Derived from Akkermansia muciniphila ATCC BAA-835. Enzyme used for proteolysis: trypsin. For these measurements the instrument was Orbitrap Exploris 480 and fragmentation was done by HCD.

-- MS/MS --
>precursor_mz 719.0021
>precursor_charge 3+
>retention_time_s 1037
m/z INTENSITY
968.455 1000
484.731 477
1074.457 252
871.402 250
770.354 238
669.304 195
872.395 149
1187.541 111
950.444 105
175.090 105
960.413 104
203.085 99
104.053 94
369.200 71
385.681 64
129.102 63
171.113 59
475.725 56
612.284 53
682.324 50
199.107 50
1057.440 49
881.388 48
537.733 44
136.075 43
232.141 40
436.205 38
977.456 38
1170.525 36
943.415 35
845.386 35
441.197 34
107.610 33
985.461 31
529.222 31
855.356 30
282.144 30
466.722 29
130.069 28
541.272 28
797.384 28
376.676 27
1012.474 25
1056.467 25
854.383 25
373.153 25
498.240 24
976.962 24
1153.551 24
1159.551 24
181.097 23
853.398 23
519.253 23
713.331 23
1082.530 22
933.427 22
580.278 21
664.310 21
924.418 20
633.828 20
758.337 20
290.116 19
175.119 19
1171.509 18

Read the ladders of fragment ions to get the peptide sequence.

The 3+ precursor ion, m/z 719.0021, has neutral mass 2153.984 Da.

Reading from the C-terminal end, the y series starts at water plus a proton (19.018):
y1 175.119: +156.101 = R
y2 232.141: +57.022 = G
y3 369.200: +137.059 = H
y4 498.240: +129.040 = E
y5 612.284: +114.044 = N
y6 669.304: +57.020 = G
y7 770.354: +101.050 = T
y8 871.402: +101.048 = T
y9 968.455: +97.053 = P
The gap from the last y ion to the whole peptide (MH+) is 1186.54, which corresponds to residues not identified by this step

b-ion series, N-terminus onward, starting at 1.007 (a proton):
b2 203.085: +202.078 = a mass that would fit A + M, or C + V, or D + S, or T + T
b3 290.116: +87.031 = S
b? 682.324: +392.208 = residues not identified by this step
b? 845.386: +163.062 = Y
b? 960.413: +115.027 = D
b? 1074.457: +114.044 = N
b? 1187.541: +113.084 = L/I

The steps fix (202.078 Da)S(392.208 Da)YDNLPTTGNEHGR, where a mass stands for residues that they leave open. Read L as L or I.

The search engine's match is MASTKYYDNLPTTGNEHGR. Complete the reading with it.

Gap 202.078 -> MA (202.078)
Gap 392.208 -> TKY (392.206)
The whole peptide comes to 2153.980 Da, against 2153.984 measured.

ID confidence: 0.99
Peak annotations: 968.46 [y9], 484.73 [y9(2+)], 1074.46 [b9], 871.40 [y8], 770.35 [y7], 669.30 [y6], 1187.54 [b10], 950.44 [y9-H2O], 175.09 [a2], 960.41 [b8], 203.09 [b2], 104.05 [immonium M], 369.20 [y3], 385.68 [y7(2+)], 171.11 [internal-PT-CO], 475.73 [y9-H2O(2+)], 612.28 [y5], 682.32 [b6], 199.11 [internal-PT], 1057.44 [b9-NH3], 537.73 [b9(2+)], 136.08 [immonium Y], 232.14 [y2], 436.21 [y8(2+)], 977.46 [y17(2+) M+1], 1170.53 [b10-NH3], 845.39 [b7], 529.22 [b9-NH3(2+)], 541.27 [y10(2+)], 376.68 [y7-H2O(2+)], 1012.47 [y18(2+)], 854.38 [y8-NH3], 373.15 [b4-H2O], 498.24 [y4], 976.96 [y17(2+)], 1159.55 [a10], 181.10 [internal-PT-H2O], 853.40 [y8-H2O], 713.33 [precursor-NH3(3+)], 664.31 [b6-H2O], 290.12 [b3], 175.12 [y1]